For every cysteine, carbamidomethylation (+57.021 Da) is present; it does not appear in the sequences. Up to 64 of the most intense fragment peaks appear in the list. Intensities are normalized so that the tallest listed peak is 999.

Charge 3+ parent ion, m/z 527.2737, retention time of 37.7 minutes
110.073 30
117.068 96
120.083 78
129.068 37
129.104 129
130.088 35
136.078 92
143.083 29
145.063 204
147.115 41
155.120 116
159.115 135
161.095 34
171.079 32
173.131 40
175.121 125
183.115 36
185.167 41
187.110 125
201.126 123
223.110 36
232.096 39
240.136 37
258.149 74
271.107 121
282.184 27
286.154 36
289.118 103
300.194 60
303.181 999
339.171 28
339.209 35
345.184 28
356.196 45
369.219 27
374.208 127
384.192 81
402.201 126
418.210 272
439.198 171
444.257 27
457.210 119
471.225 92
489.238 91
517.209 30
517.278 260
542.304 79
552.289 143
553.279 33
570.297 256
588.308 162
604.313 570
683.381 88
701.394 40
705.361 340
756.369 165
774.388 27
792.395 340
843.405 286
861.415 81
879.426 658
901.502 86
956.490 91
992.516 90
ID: SGSGISVISSTSVDQR (prob. 99%)
Calculated monoisotopic mass: 1578.7849 Da; Explained intensity: 74%; Source protein: Intersectin-1 (ITSN1, Q15811); Protein's organism: Homo sapiens
Ion assignments:
  175.121 y1
  303.181 y2
  418.210 y3
  517.278 y4
  604.313 y5
  705.361 y6
  792.395 y7
  879.426 y8
  992.516 y9
  145.063 b2
  232.096 b3
  289.118 b4
  402.201 b5
  489.238 b6
  588.308 b7
  701.394 b8
  286.154 y2-17
  774.388 y7-18
  861.415 y8-18
  271.107 b4-18
  384.192 b5-18
  471.225 b6-18
  570.297 b7-18
  683.381 b8-18
  117.068 a2
  374.208 a5
  159.115 int(SV-28)
  173.131 int(IS-28)
  183.115 int(IS-18)
  187.110 int(SV)
  201.126 int(IS)
  240.136 int(SGI-18)
  258.149 int(SGI)
  282.184 int(ISV-18)
  300.194 int(ISV)
  345.184 int(SGIS)

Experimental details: The sample was taken from Homo sapiens. Digested with trypsin. The technique used to fragment the peptides was HCD.